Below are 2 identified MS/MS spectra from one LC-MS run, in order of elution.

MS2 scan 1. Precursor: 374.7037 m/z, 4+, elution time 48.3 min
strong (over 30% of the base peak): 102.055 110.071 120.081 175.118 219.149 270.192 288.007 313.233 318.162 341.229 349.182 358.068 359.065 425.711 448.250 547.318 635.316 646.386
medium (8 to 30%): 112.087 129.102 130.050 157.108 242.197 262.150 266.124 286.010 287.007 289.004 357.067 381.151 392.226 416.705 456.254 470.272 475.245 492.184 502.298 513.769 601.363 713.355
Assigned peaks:
175.118 → y1
262.150 → y2
349.182 → y3
448.250 → y4
547.318 → y5
646.386 → y6
392.226 → y7²⁺
456.254 → y9²⁺
513.769 → y10²⁺
270.192 → b2
341.229 → b3
470.272 → b4
713.355 → b7
425.711 → b8²⁺
475.245 → b9²⁺
157.108 → y1-H2O
416.705 → b8-H2O²⁺
242.197 → a2
313.233 → a3
266.124 → int GAH
381.151 → int DGAH
102.055 → imm. E
110.071 → imm. H
112.087 → imm. R-NH3
Candidate: RLAEDGAHVVVSSR
Confidence: very strong
Lower-ranked matches: -
Bond coverage: 11 of 13; Taxon: Mus musculus

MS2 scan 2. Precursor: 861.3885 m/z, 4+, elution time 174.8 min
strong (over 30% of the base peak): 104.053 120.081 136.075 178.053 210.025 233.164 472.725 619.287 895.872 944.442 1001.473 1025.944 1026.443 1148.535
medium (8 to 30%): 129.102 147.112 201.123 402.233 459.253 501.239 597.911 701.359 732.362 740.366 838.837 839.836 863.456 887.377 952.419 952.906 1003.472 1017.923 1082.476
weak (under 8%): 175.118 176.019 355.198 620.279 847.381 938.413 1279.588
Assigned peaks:
147.112 → y1
402.233 → y4
459.253 → y5
619.287 → y6
732.362 → y7
944.442 → y9
472.725 → y9²⁺
1001.473 → y10
501.239 → y10²⁺
1148.535 → y11
1279.588 → y12
887.377 → b16²⁺
1025.944 → b18²⁺
1082.476 → b19²⁺
129.102 → y1-H2O
233.164 → a2
355.198 → int PSGL
104.053 → imm. M
120.081 → imm. F
136.075 → imm. Y
1026.443 → b18²⁺ 13C
Candidate: LFPSGLDQKDM[Oxidation]HGDSEYNIMFGPDIC[Carbamidomethyl]GPGTK
Confidence: strong
Lower-ranked matches: -
Bond coverage: 11 of 30; Taxon: Mus musculus

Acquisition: Organisms in this study: Homo sapiens and Mus musculus. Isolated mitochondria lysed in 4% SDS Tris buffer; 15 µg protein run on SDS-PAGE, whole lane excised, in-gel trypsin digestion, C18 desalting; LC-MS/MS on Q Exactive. Recorded for this sample: material: heart; time: adult (90 days); extract: mitochondria-enriched protein extract. Digestion enzyme: trypsin. The spectra were recorded on Q Exactive.